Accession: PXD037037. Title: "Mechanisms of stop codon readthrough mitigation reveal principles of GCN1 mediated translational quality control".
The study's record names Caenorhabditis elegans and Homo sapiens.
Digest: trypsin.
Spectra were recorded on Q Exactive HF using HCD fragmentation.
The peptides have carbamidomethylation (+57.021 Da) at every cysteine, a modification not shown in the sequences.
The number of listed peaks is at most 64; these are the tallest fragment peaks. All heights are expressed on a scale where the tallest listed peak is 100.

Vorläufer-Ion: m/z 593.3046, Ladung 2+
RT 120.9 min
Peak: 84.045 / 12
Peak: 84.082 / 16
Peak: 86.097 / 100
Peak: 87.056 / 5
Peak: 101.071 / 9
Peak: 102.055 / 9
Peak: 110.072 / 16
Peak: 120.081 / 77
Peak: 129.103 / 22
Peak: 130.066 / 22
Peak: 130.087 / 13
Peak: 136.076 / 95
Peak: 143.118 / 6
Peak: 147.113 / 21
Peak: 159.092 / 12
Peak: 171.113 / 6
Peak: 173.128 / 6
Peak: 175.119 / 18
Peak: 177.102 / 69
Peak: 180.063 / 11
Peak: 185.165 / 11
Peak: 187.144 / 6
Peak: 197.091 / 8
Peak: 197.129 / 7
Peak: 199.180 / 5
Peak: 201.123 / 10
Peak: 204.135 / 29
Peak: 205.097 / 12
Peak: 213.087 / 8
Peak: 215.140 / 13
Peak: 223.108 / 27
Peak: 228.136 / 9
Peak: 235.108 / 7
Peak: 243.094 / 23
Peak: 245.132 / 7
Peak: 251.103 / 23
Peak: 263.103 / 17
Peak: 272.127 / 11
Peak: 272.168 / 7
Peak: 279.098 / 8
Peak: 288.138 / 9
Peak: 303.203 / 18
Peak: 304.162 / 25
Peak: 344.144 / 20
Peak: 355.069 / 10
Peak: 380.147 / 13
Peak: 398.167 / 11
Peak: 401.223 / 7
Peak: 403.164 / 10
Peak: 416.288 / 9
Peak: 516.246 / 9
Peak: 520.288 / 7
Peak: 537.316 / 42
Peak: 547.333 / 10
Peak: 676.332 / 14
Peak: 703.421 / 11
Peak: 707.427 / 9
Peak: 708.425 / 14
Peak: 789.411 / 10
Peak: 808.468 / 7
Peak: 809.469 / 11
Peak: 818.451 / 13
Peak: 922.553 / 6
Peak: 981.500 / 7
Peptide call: GFYDGVMLVGK
ID confidence: almost certain, 99%
Formula: C55H84N12O15S; Monoisotopic mass: 1184.5900 Da; Precursor mass error: +3.9 ppm; Explained intensity: 54%; Backbone bonds with an ion: 8 of 10; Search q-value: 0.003; From protein: Leucine--tRNA ligase (lars-1, Q09996); Location: 472-482; Species: Caenorhabditis elegans; Observed mass: 1184.595 Da
Annotation: imm(K-NH3) (84.082); imm(L/I) (86.097); imm(F) (120.081); y1-H2O (129.103); y1-NH3 (130.087); imm(Y) (136.076); y1 (147.113); a2 (177.102); y2 (204.135); b2 (205.097); int. ML (245.132); int. YD-CO (251.103); int. DGV (272.127); int. YD (279.098); int. GVM (288.138); y3 (303.203); int. GVML (401.223); int. DGVM (403.164); y4 (416.288); y5 (547.333); y7 (703.421); y8 (818.451); y9 (981.500)